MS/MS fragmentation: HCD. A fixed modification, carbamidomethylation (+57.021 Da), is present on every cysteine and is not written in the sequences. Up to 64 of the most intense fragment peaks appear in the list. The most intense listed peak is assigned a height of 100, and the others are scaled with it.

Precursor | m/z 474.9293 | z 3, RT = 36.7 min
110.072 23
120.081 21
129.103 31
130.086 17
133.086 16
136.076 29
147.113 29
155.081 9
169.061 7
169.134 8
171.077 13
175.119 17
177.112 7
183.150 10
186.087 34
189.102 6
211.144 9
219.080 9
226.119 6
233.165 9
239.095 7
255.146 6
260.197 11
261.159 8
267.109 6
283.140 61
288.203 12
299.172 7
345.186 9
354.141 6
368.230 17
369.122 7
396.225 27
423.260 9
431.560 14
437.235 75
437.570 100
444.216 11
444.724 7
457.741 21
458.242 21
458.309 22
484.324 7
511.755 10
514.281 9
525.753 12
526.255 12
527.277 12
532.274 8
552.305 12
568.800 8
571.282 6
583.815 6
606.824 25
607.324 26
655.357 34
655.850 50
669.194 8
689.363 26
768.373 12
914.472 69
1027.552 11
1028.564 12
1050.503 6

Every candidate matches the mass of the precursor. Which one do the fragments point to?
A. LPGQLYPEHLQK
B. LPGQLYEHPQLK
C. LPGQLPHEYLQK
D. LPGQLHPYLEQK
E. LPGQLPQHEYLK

It's E: LPGQLPQHEYLK. The number of matched b and y ions is 9 for A, 10 for B, 9 for C, 9 for D and 14 for E.

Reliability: confident
Marked peaks: 147.113: y1; 260.197: y2; 423.260: y3; 552.305: y4; 689.363: y5; 345.186: y5²⁺; 914.472: y7; 457.741: y7²⁺; 1027.552: y8; 514.281: y8²⁺; 606.824: y10²⁺; 655.357: y11²⁺; 437.235: y11³⁺; 211.144: b2; 396.225: b4; 129.103: y1-H2O; 130.086: y1-NH3; 183.150: a2; 368.230: a4; 283.140: internal PGQ; 299.172: internal GQL; 768.373: internal PQHEYL; 110.072: imm(H); 136.076: imm(Y); 437.570: y11³⁺ isotope; 458.242: y7²⁺ isotope; 607.324: y10²⁺ isotope; 1028.564: y8 isotope